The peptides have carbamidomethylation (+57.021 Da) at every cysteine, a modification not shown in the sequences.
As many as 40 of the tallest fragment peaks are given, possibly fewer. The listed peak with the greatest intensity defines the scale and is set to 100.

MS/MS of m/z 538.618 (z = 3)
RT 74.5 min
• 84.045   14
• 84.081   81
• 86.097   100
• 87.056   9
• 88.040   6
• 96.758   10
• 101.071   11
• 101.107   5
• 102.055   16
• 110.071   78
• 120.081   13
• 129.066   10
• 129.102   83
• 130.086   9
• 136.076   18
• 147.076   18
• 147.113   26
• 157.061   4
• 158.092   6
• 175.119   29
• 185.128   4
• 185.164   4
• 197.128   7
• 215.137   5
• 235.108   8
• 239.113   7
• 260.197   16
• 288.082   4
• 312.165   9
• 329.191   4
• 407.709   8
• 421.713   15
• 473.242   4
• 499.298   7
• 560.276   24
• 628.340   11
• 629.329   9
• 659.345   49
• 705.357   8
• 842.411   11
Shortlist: {"KLDYGQHIVSGSPGR": "99%"}
Elemental formula: C70H112N22O22
Calculated monoisotopic mass: 1612.8322 Da
Bonds covered: 8 of 14
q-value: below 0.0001
Protein match: RNA helicase (TRIADDRAFT_38398, B3SAG4)
Position in protein: 142-156
Precursor neutral mass: 1612.832 Da
Order not fixed by the main ion series: K1-D3, Y4-Q6, G11-S12, P13-G14
Fragment matches:
imm. Q-17 84.045
imm. K-17 84.081
imm. L/I 86.097
imm. D 88.040
imm. Q 101.071
a1 101.107
imm. H 110.071
imm. Y 136.076
y1-17 158.092
y1 175.119
y3-17 312.165
y3 329.191
b7^2+ 421.713
y5 473.242
y6 560.276
y12^2+ 629.329
y7 659.345
b6 705.357
b7 842.411

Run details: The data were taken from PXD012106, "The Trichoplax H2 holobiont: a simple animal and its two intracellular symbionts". Sample origin: Trichoplax sp. H2. Sample conditions: material: whole animals. Digest: trypsin. Fragmentation was carried out by HCD, with Q Exactive as the instrument.